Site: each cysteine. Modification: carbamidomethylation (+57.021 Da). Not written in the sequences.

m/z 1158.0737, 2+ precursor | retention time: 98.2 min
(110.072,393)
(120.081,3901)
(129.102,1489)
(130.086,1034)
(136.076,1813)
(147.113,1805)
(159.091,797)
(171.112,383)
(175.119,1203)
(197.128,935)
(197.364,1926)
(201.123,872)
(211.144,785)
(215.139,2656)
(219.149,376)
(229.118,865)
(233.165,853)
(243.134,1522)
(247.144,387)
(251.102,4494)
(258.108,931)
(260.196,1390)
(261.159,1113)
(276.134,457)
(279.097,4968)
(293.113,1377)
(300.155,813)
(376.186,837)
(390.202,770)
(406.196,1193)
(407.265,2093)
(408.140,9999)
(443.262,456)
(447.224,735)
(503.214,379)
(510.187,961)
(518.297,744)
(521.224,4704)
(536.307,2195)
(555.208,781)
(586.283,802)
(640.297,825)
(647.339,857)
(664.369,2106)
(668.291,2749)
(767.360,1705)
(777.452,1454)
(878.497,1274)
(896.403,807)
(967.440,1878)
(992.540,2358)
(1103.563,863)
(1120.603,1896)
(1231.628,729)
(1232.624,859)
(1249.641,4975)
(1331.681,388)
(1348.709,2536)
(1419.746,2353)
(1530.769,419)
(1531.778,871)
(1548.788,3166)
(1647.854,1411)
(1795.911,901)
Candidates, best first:
  DYELFVEAVEQNTLQEFLK: confident, 99%
Monoisotopic mass: 2314.1369 Da
Error: -1.7 ppm
Share of listed intensity explained: 90%
Cleavages seen: 17 of 18
Precursor neutral mass: 2314.133 Da
Peaks accounted for: immonium F 120.081; y1-H2O 129.102; y1-NH3 130.086; immonium Y 136.076; y1 147.113; int AV 171.112; int TL-H2O 197.128; int VE-CO 201.123; int TL 215.139; int FV-CO 219.149; int VE 229.118; int LF-CO 233.165; int EL 243.134; int FV 247.144; a2 251.102; int EQ 258.108; y2 260.196; int LF 261.159; b2 279.097; int YE 293.113; int VEA 300.155; int FVE 376.186; int ELF 390.202; int YEL 406.196; y3 407.265; b3 408.140; int FVEA 447.224; b4-H2O 503.214; y4-H2O 518.297; b4 521.224; y4 536.307; a5 640.297; y5-NH3 647.339; y5 664.369; b5 668.291; b6 767.360; y6 777.452; y7 878.497; b7 896.403; b8 967.440; y8 992.540; y9-NH3 1103.563; y9 1120.603; y10-H2O 1231.628; y10-NH3 1232.624; y10 1249.641; y11-NH3 1331.681; y11 1348.709; y12 1419.746; y13-H2O 1530.769; y13 1548.788; y14 1647.854

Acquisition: This one is from Homo sapiens. Sample conditions: material: saliva; clinical group: healthy; fraction: 8. Ions fragmented via HCD.